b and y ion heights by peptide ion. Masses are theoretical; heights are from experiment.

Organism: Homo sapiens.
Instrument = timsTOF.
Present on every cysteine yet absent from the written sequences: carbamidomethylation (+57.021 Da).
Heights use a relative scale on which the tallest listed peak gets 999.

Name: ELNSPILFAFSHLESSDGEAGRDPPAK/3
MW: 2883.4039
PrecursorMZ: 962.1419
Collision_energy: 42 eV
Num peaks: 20
357.177 376 b3
412.255 999 y4
444.209 428 b4
499.257 571 y10(2+)
654.346 442 b6
767.430 105 b7
811.442 138 y8
833.395 319 y16(2+)
843.430 466 b15(2+)
914.498 352 b8
950.445 285 y18(2+)
985.964 376 y19(2+)
1059.498 205 y20(2+)
1116.040 333 y21(2+)
1221.108 238 y23(2+)
1237.085 476 b23(2+)
1264.624 366 y24(2+)
1321.646 509 y25(2+)
1356.695 333 b12
1369.656 171 b26(2+)

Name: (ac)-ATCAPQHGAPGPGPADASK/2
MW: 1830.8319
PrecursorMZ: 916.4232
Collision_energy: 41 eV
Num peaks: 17
305.182 999 y3
375.133 898 b3
420.209 437 y4
446.170 579 b4
588.299 781 y6
645.320 554 y7
671.282 579 b6
742.373 411 y8
799.394 344 y9
808.341 411 b7
865.362 579 b8
896.447 537 y10
936.399 353 b9
967.484 420 y11
1024.506 369 y12
1090.474 403 b11
1386.676 319 y15

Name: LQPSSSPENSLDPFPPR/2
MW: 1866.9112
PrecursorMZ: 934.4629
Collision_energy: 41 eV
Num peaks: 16
242.150 887 b2
369.224 943 y3
426.235 878 b4
513.267 430 b5
600.299 635 b6
613.346 831 y5
728.373 691 y6
841.457 327 y7
928.489 999 y8
940.437 756 b9
1042.532 327 y9
1255.580 420 b12
1268.627 607 y11
1355.659 280 y12
1442.691 439 y13
1626.776 486 y15

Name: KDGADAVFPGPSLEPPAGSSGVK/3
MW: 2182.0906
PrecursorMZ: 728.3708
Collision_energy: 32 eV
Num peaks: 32
351.693 485 y8(2+)
372.188 285 b4
400.219 907 y9(2+)
451.224 578 b9(2+)
479.735 361 b10(2+)
487.215 337 b5
534.288 108 y6
571.777 361 b12(2+)
605.325 369 y7
613.325 265 y13(2+)
628.320 473 b13(2+)
641.836 397 y14(2+)
657.320 510 b7
690.362 566 y15(2+)
692.841 353 b14(2+)
702.378 293 y8
741.367 289 b15(2+)
789.894 429 b16(2+)
799.431 999 y9
804.389 674 b8
825.412 124 b17(2+)
897.439 381 b19(2+)
901.441 209 b9
906.462 152 y19(2+)
928.473 156 y10
958.463 225 b10
1041.557 156 y11
1128.589 193 y12
1142.548 104 b12
1282.664 160 y14
1379.717 173 y15
1384.674 140 b14

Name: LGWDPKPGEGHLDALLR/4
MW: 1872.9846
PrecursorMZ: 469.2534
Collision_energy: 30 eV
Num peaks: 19
288.203 264 y2
401.287 356 y3
419.251 274 y7(2+)
447.761 223 y8(2+)
472.219 131 b4
472.324 817 y4
512.283 117 y9(2+)
540.793 285 y10(2+)
569.272 192 b5
587.351 221 y5
589.320 999 y11(2+)
653.367 176 y12(2+)
700.435 225 y6
701.894 145 y13(2+)
837.494 150 y7
894.516 233 y8
1023.558 94 y9
1080.580 66 y10
1177.632 203 y11

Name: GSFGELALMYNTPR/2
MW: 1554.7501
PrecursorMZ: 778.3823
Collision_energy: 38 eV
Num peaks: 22
272.172 211 y2
292.129 241 b3
349.151 152 b4
373.219 353 y3
478.193 191 b5
487.262 714 y4
591.277 420 b6
650.326 835 y5
662.314 130 b7
775.398 236 b8
781.366 999 y6
894.450 687 y7
906.439 243 b9
965.487 454 y8
1069.502 137 b10
1078.571 300 y9
1183.545 135 b11
1207.614 130 y10
1264.635 128 y11
1284.593 162 b12
1381.646 115 b13
1411.704 167 y12

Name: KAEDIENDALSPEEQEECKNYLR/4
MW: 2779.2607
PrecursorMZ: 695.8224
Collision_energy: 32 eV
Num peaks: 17
444.209 553 b4
458.206 685 b8(2+)
493.725 710 b9(2+)
557.293 383 b5
565.309 276 y4
593.783 861 b11(2+)
684.814 502 y10(2+)
686.336 804 b6
749.336 817 y11(2+)
797.862 641 y12(2+)
800.378 829 b7
841.378 855 y13(2+)
853.435 226 y6
897.920 999 y14(2+)
915.405 641 b8
986.443 371 b9
1186.559 364 b11

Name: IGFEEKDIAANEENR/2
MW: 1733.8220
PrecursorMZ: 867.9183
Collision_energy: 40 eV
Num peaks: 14
576.266 512 b5
661.290 726 y5
704.361 529 b6
732.327 341 y6
803.364 299 y7
819.388 555 b7
916.448 658 y8
932.472 589 b8
1003.509 256 b9
1031.475 230 y9
1159.570 999 y10
1288.613 282 y11
1417.655 555 y12
1560.718 666 b14

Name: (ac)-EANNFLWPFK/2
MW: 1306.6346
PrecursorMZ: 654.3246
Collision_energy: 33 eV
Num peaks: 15
243.098 111 b2
294.181 272 y2
357.140 165 b3
391.234 999 y3
471.183 105 b4
577.313 494 y4
618.252 446 b5
690.397 290 y5
731.336 119 b6
837.466 167 y6
917.415 176 b7
951.509 207 y7
1014.468 241 b8
1065.552 301 y8
1136.589 185 y9

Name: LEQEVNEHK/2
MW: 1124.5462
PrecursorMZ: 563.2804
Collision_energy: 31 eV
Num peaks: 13
243.134 999 b2
284.172 903 y2
371.193 617 b3
413.214 646 y3
500.235 566 b4
527.257 779 y4
599.304 411 b5
626.326 816 y5
755.368 720 y6
842.389 360 b7
883.427 727 y7
979.448 264 b8
1012.469 389 y8

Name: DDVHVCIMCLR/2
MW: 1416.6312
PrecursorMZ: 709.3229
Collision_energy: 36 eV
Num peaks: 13
288.203 133 y2
448.234 220 y3
467.188 999 b4
566.257 251 b5
579.274 215 y4
692.358 450 y5
726.288 94 b6
839.372 128 b7
852.389 663 y6
951.457 653 y7
970.412 123 b8
1088.516 119 y8
1187.585 167 y9

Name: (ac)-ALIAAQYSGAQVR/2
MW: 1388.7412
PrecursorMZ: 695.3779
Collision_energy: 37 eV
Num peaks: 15
227.139 330 b2
340.223 205 b3
402.246 289 y3
411.260 585 b4
473.283 105 y4
482.297 639 b5
530.305 284 y5
610.356 142 b6
617.337 878 y6
773.419 105 b7
780.400 999 y7
908.458 548 y8
979.496 815 y9
1050.533 610 y10
1163.617 297 y11

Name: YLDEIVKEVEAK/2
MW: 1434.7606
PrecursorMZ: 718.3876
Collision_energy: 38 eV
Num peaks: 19
218.150 306 y2
277.155 312 b2
347.193 148 y3
392.182 356 b3
446.261 290 y4
521.224 403 b4
575.304 375 y5
634.308 271 b5
703.398 999 y6
733.377 167 b6
802.467 359 y7
861.472 139 b7
915.551 290 y8
990.514 154 b8
1044.594 113 y9
1089.583 176 b9
1159.620 583 y10
1218.625 261 b10
1272.705 151 y11

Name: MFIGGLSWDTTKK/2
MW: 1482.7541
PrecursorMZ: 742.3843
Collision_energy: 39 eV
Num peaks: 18
275.208 144 y2
279.116 999 b2
376.255 173 y3
392.200 146 b3
449.222 217 b4
477.303 132 y4
506.243 138 b5
592.330 422 y5
619.327 206 b6
706.359 81 b7
778.409 417 y6
865.441 638 y7
978.525 60 y8
1007.466 90 b9
1035.547 154 y9
1092.568 599 y10
1205.652 201 y11
1352.721 147 y12